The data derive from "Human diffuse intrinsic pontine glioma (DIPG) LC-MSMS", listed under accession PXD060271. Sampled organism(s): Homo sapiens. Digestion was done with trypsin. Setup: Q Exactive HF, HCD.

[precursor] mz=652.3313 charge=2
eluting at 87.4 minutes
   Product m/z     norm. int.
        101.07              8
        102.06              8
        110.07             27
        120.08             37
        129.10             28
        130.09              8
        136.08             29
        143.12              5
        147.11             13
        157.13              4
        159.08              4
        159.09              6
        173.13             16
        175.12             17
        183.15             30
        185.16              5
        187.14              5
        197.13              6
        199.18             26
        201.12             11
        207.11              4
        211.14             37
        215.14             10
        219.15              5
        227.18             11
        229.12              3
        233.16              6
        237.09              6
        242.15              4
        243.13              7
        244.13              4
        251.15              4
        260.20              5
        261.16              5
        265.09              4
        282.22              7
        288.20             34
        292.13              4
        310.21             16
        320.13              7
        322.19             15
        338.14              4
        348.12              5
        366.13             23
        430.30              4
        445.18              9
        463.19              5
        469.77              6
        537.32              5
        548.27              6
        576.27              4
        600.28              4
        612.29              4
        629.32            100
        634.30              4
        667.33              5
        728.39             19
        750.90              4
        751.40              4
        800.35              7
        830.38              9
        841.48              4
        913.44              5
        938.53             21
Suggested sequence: C(+47.98)LTPLVPEDLR (confidence 0.85)
Modifications: trioxidation on C1
Monoisotopic mass: 1302.6490 Da
Mass error: -0.7 ppm
Intensity explained: 39%
Backbone bonds with an ion: 7 of 10
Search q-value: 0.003
Protein match: Double-strand-break repair protein rad21 homolog (RAD21, O60216)
Species: Homo sapiens
Residues the ladder does not order: C1-L2, P7-D9
Peaks accounted for: y1 at 175.12, y2 at 288.20, y5 at 629.32, y6 at 728.39, y7 at 841.48, y8 at 938.53, y8^2 at 469.77, b2 at 265.09, b3 at 366.13, b4 at 463.19, b5 at 576.27, y5-NH3 at 612.29, b3-H2O at 348.12, b4-H2O at 445.18, a2 at 237.09, a3 at 338.14, a5 at 548.27, internal PLV at 310.21, E immonium at 102.06